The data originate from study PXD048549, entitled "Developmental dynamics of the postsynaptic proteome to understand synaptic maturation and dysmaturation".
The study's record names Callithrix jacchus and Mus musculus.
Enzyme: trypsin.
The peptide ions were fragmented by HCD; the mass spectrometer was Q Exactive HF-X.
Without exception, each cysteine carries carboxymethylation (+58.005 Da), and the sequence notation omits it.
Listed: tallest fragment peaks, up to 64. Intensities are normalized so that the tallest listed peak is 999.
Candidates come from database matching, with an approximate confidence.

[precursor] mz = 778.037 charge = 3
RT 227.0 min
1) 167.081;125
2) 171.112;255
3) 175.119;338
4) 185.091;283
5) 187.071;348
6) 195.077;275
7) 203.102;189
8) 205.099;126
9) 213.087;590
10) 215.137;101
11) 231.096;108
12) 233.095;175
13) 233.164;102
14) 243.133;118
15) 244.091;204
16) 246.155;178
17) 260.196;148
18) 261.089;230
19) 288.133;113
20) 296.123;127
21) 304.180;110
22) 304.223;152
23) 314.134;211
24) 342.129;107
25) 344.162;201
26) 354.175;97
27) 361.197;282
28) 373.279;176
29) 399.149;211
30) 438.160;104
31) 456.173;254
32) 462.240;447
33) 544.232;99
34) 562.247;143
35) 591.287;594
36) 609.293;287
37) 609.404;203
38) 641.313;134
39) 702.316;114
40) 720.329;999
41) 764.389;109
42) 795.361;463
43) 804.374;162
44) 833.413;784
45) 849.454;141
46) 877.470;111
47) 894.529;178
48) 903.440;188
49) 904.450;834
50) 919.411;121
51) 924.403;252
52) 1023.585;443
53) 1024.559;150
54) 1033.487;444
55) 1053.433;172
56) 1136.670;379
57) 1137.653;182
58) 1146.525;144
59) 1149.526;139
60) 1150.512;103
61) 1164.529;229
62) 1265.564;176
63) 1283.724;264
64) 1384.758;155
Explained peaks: 260.196: y2+, 373.279: y3+, 609.404: y5+, 894.529: y8+, 1023.585: y9+, 1136.670: y10+, 1283.724: y11+, 1384.758: y12+, 849.454: y15++, 231.096: b2+, 213.087: b2-H2O+, 342.129: b3-H2O+, 399.149: b4-H2O+, 456.173: b5-H2O+, 203.102: a2+, 244.091: int(EGG), 296.123: int(PDT-H2O), 314.134: int(PDT), 562.247: int(PDTTF)
Candidate peptides:
1) ETEGGCPDTTFIEDAVHVLLK: 99%
Mods: only the fixed ones
Elemental formula: C101H158N24O37S
Calculated monoisotopic mass: 2331.0940 Da
Intensity explained: 28%
Cleavages seen: 10 of 20
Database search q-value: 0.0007
Probable co-eluting peptide: VASNPYTWFTMEALEETWR (3+), giving 171.112: b2+, 175.119: y1+, 361.197: y2+, 462.240: y3+, 591.287: y4+, 720.329: y5+, 833.413: y6+, 904.450: y7+, 1033.487: y8+, 1164.529: y9+